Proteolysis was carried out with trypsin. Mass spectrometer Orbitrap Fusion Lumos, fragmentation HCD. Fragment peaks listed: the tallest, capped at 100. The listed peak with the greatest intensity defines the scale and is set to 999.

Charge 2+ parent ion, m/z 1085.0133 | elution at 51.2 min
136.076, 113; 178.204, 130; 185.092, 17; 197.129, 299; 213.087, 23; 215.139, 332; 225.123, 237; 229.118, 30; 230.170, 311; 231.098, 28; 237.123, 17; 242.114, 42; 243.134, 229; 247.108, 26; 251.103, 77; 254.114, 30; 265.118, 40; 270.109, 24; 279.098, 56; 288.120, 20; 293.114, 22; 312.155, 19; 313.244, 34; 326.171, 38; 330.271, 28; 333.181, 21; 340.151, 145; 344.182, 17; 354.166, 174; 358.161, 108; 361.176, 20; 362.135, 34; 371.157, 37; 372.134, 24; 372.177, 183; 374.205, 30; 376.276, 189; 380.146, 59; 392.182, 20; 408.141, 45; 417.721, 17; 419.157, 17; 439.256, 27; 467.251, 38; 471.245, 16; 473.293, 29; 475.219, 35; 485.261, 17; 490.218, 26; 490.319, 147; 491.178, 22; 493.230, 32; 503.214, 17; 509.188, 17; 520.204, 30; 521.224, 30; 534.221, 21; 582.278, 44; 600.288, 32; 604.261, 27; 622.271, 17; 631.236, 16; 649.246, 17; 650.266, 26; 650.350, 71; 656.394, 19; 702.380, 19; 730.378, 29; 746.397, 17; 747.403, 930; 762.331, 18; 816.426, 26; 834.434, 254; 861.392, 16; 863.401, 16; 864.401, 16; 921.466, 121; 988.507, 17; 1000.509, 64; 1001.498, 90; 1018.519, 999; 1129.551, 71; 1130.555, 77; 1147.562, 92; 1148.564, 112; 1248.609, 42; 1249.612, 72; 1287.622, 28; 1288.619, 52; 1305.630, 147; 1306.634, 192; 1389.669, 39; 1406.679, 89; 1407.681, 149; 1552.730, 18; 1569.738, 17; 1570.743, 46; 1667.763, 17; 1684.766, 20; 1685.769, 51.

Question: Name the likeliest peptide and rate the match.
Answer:
* EIEIDYTGTEPSSPC(+57.02)NK(+229.16), probability 99%

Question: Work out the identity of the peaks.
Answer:
136.076 imm Y
185.092 internal PS
213.087 internal TE-H2O
215.139 a2
225.123 b2-H2O
229.118 internal ID
230.170 whole tag
231.098 internal TE
237.123 internal YT-CO
243.134 b2
247.108 internal YT-H2O
251.103 internal DY-CO
265.118 internal YT
270.109 internal GTE-H2O
279.098 internal DY
288.120 internal GTE
340.151 internal EID-H2O
344.182 a3
354.166 b3-H2O
358.161 internal EID
362.135 internal DYT-H2O
372.134 internal PC(+57.02)N
372.177 b3
376.276 y1
380.146 internal DYT
392.182 internal IDY
467.251 b4-H2O
471.245 internal IEID
473.293 y2-NH3
485.261 b4
490.319 y2
493.230 internal IDYT
521.224 internal EIDY
582.278 b5-H2O
600.288 b5
650.350 y3
730.378 y4-NH3
747.403 y4
816.426 y5-H2O
834.434 y5
864.401 b7
921.466 y6
1000.509 y7-H2O
1001.498 y7-NH3
1018.519 y7
1129.551 y8-H2O
1130.555 y8-H2O M+1
1147.562 y8
1148.564 y8 M+1
1248.609 y9
1287.622 y10-H2O
1305.630 y10
1306.634 y10 M+1
1406.679 y11
1407.681 y11 M+1
1569.738 y12
1684.766 y13

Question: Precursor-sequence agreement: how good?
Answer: Calc. m/z 1085.0146, error -1.2 ppm.

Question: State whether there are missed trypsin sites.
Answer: Missed cleavages: none.